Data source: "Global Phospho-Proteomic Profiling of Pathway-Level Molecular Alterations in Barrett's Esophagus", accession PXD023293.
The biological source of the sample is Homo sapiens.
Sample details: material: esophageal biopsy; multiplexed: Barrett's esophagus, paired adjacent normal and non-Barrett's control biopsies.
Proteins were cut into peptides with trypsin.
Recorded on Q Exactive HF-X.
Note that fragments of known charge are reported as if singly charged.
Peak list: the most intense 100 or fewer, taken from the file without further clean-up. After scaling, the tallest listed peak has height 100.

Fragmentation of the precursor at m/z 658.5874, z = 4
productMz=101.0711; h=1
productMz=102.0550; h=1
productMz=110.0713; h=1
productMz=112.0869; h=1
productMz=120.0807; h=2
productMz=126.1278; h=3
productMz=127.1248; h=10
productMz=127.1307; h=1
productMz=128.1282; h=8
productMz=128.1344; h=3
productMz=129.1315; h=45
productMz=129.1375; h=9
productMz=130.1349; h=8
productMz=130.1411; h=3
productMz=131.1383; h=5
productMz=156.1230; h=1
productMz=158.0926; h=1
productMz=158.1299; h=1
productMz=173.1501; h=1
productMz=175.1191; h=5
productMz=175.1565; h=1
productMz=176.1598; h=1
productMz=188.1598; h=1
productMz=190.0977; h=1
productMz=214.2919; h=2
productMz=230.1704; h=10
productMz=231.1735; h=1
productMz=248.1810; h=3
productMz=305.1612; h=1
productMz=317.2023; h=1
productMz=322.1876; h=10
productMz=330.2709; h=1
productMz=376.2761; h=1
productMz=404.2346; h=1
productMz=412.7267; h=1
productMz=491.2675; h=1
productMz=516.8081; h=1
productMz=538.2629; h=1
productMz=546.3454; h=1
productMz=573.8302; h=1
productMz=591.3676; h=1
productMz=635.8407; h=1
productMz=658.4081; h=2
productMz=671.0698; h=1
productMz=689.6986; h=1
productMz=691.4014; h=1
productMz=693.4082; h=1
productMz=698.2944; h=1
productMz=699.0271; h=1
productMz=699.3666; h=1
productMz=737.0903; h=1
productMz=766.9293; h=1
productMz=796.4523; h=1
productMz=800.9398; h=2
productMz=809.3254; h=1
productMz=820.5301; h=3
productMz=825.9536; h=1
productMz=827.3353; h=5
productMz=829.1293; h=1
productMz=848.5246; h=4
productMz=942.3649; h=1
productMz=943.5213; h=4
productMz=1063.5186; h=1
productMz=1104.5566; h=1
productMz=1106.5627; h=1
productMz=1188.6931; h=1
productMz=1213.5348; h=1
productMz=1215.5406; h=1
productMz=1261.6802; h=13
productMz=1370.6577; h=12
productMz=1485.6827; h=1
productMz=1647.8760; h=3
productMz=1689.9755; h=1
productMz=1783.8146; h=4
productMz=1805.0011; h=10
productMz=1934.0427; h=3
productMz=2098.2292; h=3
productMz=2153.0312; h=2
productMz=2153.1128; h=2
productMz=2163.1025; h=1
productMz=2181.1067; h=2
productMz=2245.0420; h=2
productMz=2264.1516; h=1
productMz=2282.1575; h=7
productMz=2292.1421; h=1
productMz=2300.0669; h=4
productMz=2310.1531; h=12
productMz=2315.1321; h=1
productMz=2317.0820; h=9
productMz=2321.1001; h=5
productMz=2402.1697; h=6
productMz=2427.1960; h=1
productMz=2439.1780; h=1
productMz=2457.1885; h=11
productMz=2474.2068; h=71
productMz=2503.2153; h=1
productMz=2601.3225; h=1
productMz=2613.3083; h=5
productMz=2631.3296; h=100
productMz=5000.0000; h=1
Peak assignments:
175.1191 y1 +R
322.1876 y2 +F
538.2629 y4 +SE
698.2944 y5 +C(+57.02)
827.3353 y6 +E
942.3649 y7 +D
1370.6577 y9 +AK(+229.16)
1485.6827 y10 +N(+0.98)
1783.8146 y13 +PSN
2315.1321 y16 +SSK(+229.16)
317.2023 b1 +(+229.16)-S
404.2346 b2 +S
491.2675 b3 +S
848.5246 b4 +K(+229.16)
516.8081 b6^2 +PS
573.8302 b7^2 +N
1261.6802 b8 +N(+0.98)
1689.9755 b10 +AK(+229.16)
1805.0011 b11 +D
1934.0427 b12 +E
2181.1067 b14 +C(+57.02)S
2310.1531 b15 +E
158.0926 y1-NH3
305.1612 y2-NH3
809.3254 y6-H2O
2163.1025 b14-H2O
2292.1421 b15-H2O
820.5301 a4
2153.1128 a14
2282.1575 a15
2631.3296 precursor
102.0550 immonium E
112.0869 immonium R-NH3
120.0807 immonium F
230.1704 tag ion
126.1278 reporter ion
127.1248 reporter ion
127.1307 reporter ion
128.1282 reporter ion
128.1344 reporter ion
129.1315 reporter ion
129.1375 reporter ion
130.1349 reporter ion
130.1411 reporter ion
131.1383 reporter ion
231.1735 tag ion 13C
Sequences that fit:
1. (+229.16)-SSSK(+229.16)PSNN(+0.98)AK(+229.16)DEC(+57.02)SEFR, probability 0.80
2. (+229.16)-SSSK(+229.16)PSN(+0.98)NAK(+229.16)DEC(+57.02)SEFR, probability 0.15
These differ only in where the modification sits.
Protein: Serine protease inhibitor Kazal-type 5 (SPINK5, Q9NQ38); Protein's organism: Homo sapiens; Neutral mass: 2630.320 Da